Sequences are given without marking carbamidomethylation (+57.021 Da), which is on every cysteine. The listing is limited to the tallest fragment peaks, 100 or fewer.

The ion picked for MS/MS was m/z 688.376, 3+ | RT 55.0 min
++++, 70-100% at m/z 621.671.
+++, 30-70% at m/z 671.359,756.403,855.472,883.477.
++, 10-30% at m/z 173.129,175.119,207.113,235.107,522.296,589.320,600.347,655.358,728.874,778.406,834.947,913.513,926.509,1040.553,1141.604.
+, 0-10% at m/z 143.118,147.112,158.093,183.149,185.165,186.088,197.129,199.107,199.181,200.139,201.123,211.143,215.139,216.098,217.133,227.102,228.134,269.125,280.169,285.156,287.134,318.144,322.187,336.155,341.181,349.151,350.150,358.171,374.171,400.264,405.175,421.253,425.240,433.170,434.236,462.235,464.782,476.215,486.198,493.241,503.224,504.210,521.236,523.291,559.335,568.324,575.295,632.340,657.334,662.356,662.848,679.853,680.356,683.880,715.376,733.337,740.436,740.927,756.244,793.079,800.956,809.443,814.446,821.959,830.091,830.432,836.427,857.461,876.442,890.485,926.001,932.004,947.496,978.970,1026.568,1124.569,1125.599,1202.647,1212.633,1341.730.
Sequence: SLPPLVDPAEGLTVDEVRR (almost certain, 99%)
Mods: none | Chemical formula: C90H151N25O30 | Calculated mass: 2062.1059 Da | Matched intensity: 50% | Bond coverage: 8 of 18 | Protein match: Probable adenylyltransferase/sulfurtransferase MoeZ (moeB, Q0RD00) | Position in protein: 2-20 | Protein's organism: Frankia alni | Precursor neutral mass: 2062.106 Da | Order taken from the database: S1-L2, P8-D15, E16-R18
Peak identities: y1-17 (158.093) | a2 (173.129) | y1 (175.119) | b2 (201.123) | y4^2 (280.169) | int. PLVD (425.240) | int. PPLVD (522.296) | y4 (559.335) | y16^3 (589.320) | y17^3 (621.671) | y5-17 (657.334) | y12-18^2 (662.356) | y12-17^2 (662.848) | y12^2 (671.359) | y13^2 (728.874) | y6-17 (756.403) | y14^2 (778.406) | y15^2 (834.947) | y16^2 (883.477) | y17^2 (932.004) | y9-18 (1026.568)

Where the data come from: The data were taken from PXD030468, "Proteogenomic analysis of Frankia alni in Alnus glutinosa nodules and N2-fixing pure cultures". Sample: Frankia alni. Proteogenomic comparison of the nitrogen-fixing actinobacterium Frankia alni in symbiosis (Alnus glutinosa root nodules, 21 days after inoculation) with nitrogen-replete pure cultures grown on propionate and ammonium. Proteins were quantified by spectral counting to find those more or less abundant in nodules. Sample conditions: strain: ACN14a. The peptides result from digestion with trypsin. The spectra were recorded on Q Exactive HF.